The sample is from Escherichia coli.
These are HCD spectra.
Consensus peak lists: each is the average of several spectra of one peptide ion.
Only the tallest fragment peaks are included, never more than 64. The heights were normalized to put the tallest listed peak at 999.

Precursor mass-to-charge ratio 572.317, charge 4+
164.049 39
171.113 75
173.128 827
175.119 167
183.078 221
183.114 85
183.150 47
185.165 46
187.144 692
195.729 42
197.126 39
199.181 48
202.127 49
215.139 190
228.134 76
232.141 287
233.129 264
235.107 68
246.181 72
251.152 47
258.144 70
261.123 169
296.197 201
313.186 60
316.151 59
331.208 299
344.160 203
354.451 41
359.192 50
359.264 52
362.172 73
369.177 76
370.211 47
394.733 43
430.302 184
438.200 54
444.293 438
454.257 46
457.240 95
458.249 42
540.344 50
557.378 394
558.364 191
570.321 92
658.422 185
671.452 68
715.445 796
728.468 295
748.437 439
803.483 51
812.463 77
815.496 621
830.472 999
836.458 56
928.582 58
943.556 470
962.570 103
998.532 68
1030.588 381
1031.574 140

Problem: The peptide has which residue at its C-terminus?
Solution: R = arginine.

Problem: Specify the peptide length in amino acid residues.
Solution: 21 residues in total.

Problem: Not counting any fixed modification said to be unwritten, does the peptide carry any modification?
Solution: Yes. Modification list: cyclisation to pyroglutamate on Q1 and deamidation on N14.

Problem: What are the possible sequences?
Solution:
* Q[Gln->pyro-Glu]LSQYPVSTRLSLN[Deamidated]GTIIVGR (confidence 99%)

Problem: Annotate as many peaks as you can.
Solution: y1 = 175.12; int. TI-CO = 187.14; a2 = 197.13; int. TI = 215.14; y2 = 232.14; int. YP-CO = 233.13; int. YP = 261.12; int. SLN[Deamidated] = 316.15; y3 = 331.21; y4 = 444.29; y5-NH3 = 540.34; y5 = 557.38; y6 = 658.42; y7 = 715.45; y8-H2O = 812.46; y8 = 830.47; y9 = 943.56; y10 = 1030.59; y19^2 = 1031.57